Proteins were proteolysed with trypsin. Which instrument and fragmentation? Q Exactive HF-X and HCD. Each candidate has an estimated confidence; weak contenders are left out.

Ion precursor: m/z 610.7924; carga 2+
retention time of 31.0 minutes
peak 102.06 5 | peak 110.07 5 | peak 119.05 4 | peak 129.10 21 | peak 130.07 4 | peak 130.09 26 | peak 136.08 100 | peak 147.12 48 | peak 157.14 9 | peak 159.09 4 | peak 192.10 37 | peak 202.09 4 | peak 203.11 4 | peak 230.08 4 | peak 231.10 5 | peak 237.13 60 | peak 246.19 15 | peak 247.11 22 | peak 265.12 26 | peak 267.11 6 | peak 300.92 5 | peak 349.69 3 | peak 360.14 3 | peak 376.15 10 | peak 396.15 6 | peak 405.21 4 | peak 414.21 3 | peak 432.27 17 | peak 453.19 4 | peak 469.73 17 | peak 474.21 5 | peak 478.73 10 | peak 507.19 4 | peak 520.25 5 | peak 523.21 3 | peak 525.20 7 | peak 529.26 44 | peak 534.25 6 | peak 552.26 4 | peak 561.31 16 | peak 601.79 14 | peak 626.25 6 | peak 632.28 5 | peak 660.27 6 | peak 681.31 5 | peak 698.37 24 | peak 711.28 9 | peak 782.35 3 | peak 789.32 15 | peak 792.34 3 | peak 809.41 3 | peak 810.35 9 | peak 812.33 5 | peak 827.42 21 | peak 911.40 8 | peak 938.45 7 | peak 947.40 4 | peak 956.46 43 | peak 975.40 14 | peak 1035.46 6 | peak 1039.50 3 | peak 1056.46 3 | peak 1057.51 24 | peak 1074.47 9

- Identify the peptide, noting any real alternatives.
  YTEEHEWVK [almost certain]

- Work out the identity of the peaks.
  [(147.12, "y(1)"), (246.19, "y(2)"), (432.27, "y(3)"), (561.31, "y(4)"), (698.37, "y(5)"), (349.69, "y(5)++"), (827.42, "y(6)"), (414.21, "y(6)++"), (956.46, "y(7)"), (478.73, "y(7)++"), (1057.51, "y(8)"), (529.26, "y(8)++"), (265.12, "b(2)"), (523.21, "b(4)"), (660.27, "b(5)"), (789.32, "b(6)"), (975.40, "b(7)"), (1074.47, "b(8)"), (129.10, "y(1)-H2O"), (130.09, "y(1)-NH3"), (809.41, "y(6)-H2O"), (405.21, "y(6)-H2O++"), (938.45, "y(7)-H2O"), (469.73, "y(7)-H2O++"), (1039.50, "y(8)-H2O"), (520.25, "y(8)-H2O++"), (247.11, "b(2)-H2O"), (376.15, "b(3)-H2O"), (1056.46, "b(8)-H2O"), (237.13, "a(2)"), (632.28, "a(5)"), (947.40, "a(7)"), (601.79, "precursor-H2O++"), (203.11, "TE-CO internal"), (231.10, "TE internal"), (267.11, "EH internal"), (360.14, "TEE internal"), (396.15, "EEH internal"), (453.19, "HEW internal"), (552.26, "HEWV internal"), (102.06, "imm(E)"), (110.07, "imm(H)"), (136.08, "imm(Y)"), (159.09, "imm(W)")]

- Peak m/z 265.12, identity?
  m/z 265.12 = b(2); the first 2 residues (YT), charge 1+.

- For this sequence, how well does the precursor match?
  That is an error of +15.8 ppm, since the calculated m/z is 610.7828.

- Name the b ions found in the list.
  b2, b4, b5, b6, b7 and b8.

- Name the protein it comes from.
  Glycine cleavage system H protein (gcvH, A0A1D2LX22, Brochothrix thermosphacta), residues 9 to 17.